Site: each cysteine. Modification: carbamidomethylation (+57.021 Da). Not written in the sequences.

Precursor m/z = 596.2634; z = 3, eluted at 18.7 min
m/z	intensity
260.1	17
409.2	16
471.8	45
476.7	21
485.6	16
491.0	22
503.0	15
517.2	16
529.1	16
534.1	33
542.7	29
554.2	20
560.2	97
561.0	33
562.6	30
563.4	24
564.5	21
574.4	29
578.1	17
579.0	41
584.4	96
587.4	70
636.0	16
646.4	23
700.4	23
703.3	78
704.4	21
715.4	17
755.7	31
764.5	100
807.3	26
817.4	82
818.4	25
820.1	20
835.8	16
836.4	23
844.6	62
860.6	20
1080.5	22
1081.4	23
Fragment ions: y5 517.2; y6 646.4; y7 703.3; y8 817.4; y8²⁺ 409.2; y9²⁺ 491.0; y10²⁺ 534.1; y14²⁺ 764.5; y15²⁺ 844.6; b2 260.1; b4 503.0; b7 807.3; b8²⁺ 485.6; b9²⁺ 542.7; b11²⁺ 636.0; b8-H2O²⁺ 476.7; y13²⁺ or b12²⁺ 700.4; y7 isotope 704.4; y8 isotope 818.4
Match: VCKN[+0.9840]CGSYNGEEVAAK, 0.90
PTMs: deamidation on N4 | Monoisotopic mass: 1785.7662 Da | Precursor mass error: +1.2 ppm | Intensity explained: 47% | Bond coverage: 9 of 15 | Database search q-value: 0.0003 | Protein's organism: Staphylococcus aureus | Measured neutral mass: 1785.768 Da

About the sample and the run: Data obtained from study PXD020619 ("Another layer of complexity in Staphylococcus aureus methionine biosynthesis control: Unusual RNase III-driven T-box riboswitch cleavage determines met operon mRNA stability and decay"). Origin (species): Staphylococcus aureus subsp. aureus str. Newman. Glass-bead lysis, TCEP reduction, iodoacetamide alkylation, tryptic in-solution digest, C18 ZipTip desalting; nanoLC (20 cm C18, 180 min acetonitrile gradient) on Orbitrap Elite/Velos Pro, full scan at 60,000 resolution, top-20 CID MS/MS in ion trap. Conditions of this sample: strain: Newman; material: cells; medium: chemically defined medium without methionine; treatment: methionine addition after methionine deprivation; dose: 10 mM methionine; time: 240 min after methionine addition; method: Orbitrap Elite, label-free. Proteins were subjected to digestion with trypsin. Dissociation method: CID. Low-resolution MS/MS; allow 0.5 m/z on fragment masses.